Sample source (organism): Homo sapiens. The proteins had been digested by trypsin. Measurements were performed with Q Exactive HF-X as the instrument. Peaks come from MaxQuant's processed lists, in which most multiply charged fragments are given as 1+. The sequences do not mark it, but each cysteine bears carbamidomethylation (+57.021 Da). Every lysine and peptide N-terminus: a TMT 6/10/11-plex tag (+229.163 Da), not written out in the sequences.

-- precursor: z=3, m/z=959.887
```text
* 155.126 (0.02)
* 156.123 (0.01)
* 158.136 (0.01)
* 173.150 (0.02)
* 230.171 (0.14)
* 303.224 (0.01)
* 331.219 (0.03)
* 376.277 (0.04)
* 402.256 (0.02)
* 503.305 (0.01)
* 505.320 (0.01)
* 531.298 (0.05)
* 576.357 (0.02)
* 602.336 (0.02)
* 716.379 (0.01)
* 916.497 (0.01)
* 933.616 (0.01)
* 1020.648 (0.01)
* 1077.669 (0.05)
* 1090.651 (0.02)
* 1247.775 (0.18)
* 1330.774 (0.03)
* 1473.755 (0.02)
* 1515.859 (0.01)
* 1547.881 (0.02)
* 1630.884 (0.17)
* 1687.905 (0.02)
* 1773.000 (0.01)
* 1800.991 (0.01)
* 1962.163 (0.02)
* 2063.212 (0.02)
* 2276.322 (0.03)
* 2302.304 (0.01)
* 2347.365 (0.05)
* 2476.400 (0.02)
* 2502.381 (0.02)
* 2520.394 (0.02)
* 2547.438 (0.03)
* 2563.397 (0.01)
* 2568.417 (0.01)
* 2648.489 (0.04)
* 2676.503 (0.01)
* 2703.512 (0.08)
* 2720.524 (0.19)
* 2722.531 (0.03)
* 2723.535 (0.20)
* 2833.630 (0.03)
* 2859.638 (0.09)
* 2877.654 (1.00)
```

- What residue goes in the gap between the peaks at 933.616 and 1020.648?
  Observed difference: 87.032. Matching residue: serine (S). Residue mass: 87.032.

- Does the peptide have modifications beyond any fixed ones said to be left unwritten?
  Negative.

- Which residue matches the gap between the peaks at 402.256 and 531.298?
  Observed difference: 129.042. Matching residue: glutamate (E). Residue mass: 129.043.

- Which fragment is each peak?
  cleaved tag 230.171 | a(1) 303.224 | b(1) 331.219 | y(1) 376.277 | b(2) 402.256 | a(3) 503.305 | y(2) 505.320 | b(3) 531.298 | y(3) 576.357 | b(4) 602.336 | b(6) 716.379 | b(8) 916.497 | y(4) 933.616 | y(5) 1020.648 | y(6) 1077.669 | y(8) 1247.775 | b(10) 1330.774 | b(12) 1515.859 | y(11) 1547.881 | b(13) 1630.884 | b(14) 1687.905 | a(15) 1773.000 | b(15) 1800.991 | y(13) 1962.163 | y(14) 2063.212 | y(17) 2276.322 | b(18) 2302.304 | y(18) 2347.365 | y(19) 2476.400 | b(20) 2502.381 | y(20) 2547.438 | p 2877.654

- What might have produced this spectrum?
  {"TAEAGGVTGKGQDGIGSKAEK": 0.99}

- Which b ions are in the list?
  b1, b2, b3, b4, b6, b8, b10, b12, b13, b14, b15, b18 and b20.

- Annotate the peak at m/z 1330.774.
  You are looking at b(10) at m/z 1330.774, which corresponds to the first 10 residues (TAEAGGVTGK), charge 1+.